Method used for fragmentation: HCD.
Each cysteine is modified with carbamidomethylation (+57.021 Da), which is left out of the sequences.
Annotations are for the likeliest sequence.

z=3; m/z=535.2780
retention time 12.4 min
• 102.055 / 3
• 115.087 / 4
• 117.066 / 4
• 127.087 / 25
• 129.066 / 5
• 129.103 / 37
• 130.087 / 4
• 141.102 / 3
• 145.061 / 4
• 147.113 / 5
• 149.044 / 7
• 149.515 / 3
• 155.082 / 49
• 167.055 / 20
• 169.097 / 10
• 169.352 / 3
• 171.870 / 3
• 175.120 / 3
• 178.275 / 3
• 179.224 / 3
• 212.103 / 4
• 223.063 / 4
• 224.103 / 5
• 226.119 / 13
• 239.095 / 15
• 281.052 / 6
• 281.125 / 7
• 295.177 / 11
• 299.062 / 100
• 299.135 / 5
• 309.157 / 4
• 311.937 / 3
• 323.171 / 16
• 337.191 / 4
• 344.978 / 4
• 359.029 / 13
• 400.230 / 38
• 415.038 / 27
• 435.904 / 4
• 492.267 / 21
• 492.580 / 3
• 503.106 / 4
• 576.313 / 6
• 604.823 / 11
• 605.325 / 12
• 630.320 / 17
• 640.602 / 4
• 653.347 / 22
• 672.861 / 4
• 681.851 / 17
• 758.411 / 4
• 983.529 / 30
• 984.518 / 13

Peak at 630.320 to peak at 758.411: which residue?
The difference is 128.091, which corresponds to lysine (K), residue mass 128.095.

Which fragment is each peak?
* 175.120 = y1+ +R
* 400.230 = y4+ +PGA
* 630.320 = y6+ +TE
* 758.411 = y7+ +K
* 983.529 = y10+ +PGA
* 492.267 = y10++
* 576.313 = y12++ +PA
* 604.823 = y13++ +G
* 653.347 = y14++ +P
* 681.851 = y15++ +G
* 145.061 = b2+ +SG
* 299.135 = b4+ +PG
* 672.861 = y15-H2O++
* 224.103 = b3-H2O+
* 281.125 = b4-H2O+
* 117.066 = a2+
* 212.103 = int GPG
* 226.119 = int GPA
* 309.157 = int GPGP
* 323.171 = int PGPA
* 102.055 = E immonium
* 605.325 = y13++ isotope

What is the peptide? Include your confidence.
* SGPGPGPAPGAKTEPGAR (99%)

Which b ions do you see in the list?
b2 and b4.